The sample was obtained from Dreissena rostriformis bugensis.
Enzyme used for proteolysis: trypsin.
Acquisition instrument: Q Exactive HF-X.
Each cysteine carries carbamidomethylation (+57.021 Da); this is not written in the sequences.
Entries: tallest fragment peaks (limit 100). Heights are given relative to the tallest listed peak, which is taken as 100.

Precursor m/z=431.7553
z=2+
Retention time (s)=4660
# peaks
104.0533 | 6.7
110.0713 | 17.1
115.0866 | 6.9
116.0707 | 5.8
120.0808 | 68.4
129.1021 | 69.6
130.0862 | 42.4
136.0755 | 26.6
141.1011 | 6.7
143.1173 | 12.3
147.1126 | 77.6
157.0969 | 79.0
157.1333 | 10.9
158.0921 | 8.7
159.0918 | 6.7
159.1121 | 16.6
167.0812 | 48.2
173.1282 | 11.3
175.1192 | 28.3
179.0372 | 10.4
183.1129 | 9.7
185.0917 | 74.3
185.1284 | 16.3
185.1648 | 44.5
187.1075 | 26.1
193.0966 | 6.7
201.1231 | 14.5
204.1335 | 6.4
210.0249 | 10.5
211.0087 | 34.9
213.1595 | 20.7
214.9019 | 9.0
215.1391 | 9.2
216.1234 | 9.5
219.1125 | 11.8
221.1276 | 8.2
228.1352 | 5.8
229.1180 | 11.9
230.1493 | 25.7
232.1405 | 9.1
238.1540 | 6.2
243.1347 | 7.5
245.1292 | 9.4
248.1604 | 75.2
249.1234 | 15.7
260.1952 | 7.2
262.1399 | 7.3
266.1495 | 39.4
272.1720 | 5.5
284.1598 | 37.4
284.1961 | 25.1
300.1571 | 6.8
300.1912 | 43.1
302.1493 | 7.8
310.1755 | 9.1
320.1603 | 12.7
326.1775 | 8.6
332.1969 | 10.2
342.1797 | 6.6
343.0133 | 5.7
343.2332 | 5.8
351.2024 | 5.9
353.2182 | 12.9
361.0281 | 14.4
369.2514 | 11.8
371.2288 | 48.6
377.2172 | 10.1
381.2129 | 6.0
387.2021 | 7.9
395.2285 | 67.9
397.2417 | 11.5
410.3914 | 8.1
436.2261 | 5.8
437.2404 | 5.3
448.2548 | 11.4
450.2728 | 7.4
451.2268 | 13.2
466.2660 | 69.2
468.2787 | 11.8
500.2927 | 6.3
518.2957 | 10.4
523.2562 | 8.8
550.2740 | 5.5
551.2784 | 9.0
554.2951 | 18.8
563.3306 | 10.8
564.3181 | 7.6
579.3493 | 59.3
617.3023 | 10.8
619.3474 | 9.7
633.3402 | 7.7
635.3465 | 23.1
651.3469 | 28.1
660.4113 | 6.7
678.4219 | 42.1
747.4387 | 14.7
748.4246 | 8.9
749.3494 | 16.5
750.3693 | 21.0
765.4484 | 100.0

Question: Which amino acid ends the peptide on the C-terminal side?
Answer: Lysine, i.e. K.

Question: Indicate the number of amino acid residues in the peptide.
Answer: It contains 8 residues.

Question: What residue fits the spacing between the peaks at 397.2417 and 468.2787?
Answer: That is a gap of 71.0370, so it matches alanine (A) (residue mass 71.0371).

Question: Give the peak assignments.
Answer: 147.1126 y1 | 248.1604 y2 | 395.2285 y3 | 466.2660 y4 | 579.3493 y5 | 678.4219 y6 | 765.4484 y7 | 185.0917 b2 | 284.1598 b3 | 397.2417 b4 | 468.2787 b5 | 129.1021 y1-H2O | 130.0862 y1-NH3 | 230.1493 y2-H2O | 377.2172 y3-H2O | 448.2548 y4-H2O | 660.4113 y6-H2O | 747.4387 y7-H2O | 748.4246 y7-NH3 | 167.0812 b2-H2O | 266.1495 b3-H2O | 450.2728 b5-H2O | 157.0969 a2 | 369.2514 a4 | 157.1333 IA-CO internal | 159.1121 SV-CO internal | 185.1284 IA internal | 185.1648 VI-CO internal | 187.1075 SV internal | 213.1595 VI internal | 219.1125 AF internal | 221.1276 FT-CO internal | 249.1234 FT internal | 284.1961 VIA internal | 300.1912 SVI internal | 302.1493 AFT-H2O internal | 320.1603 AFT internal | 332.1969 IAF internal | 371.2288 SVIA internal | 120.0808 imm(F)

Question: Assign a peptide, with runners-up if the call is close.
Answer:
1. PSVIAFTK (prob. 99%)

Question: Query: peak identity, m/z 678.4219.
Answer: Ion: y6. m/z: 678.4219. Corresponds to the last 6 residues (VIAFTK), charge 1+.

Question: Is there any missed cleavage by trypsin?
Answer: Zero.

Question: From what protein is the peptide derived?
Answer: Uncharacterized protein (DPMN_167084, A0A9D4EY43, Dreissena polymorpha), residues 90 to 97.